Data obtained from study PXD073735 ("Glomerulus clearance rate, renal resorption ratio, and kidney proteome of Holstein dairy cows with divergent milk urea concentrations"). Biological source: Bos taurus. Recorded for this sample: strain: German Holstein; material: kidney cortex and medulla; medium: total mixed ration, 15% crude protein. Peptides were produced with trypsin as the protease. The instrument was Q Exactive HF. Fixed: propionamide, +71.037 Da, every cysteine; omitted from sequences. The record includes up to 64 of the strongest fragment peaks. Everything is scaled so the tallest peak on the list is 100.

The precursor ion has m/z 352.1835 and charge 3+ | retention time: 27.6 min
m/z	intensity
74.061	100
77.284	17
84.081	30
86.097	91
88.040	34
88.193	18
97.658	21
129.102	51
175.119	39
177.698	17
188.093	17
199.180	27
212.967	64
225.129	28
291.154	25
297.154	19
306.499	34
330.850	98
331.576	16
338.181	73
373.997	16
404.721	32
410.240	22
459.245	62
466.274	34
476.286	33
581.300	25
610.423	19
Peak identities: 175.119 y1, 338.181 y2, 466.274 y3, 581.300 y4, 291.154 y4++, 404.721 y6++, 225.129 y3-NH3++, 297.154 b3-CH4SO, 410.240 b4-CH4SO, 330.850 prec-CH4SO+++, 84.081 immonium K-NH3, 86.097 immonium L/I, 88.040 immonium D
Ranked matches:
1. M(ox)VNLDKYR (99%)
Molecular formula: C45H75N13O14S | Calculated monoisotopic mass: 1053.5277 Da | Error: +0.9 ppm | Taxon: Bos taurus | Measured neutral mass: 1053.529 Da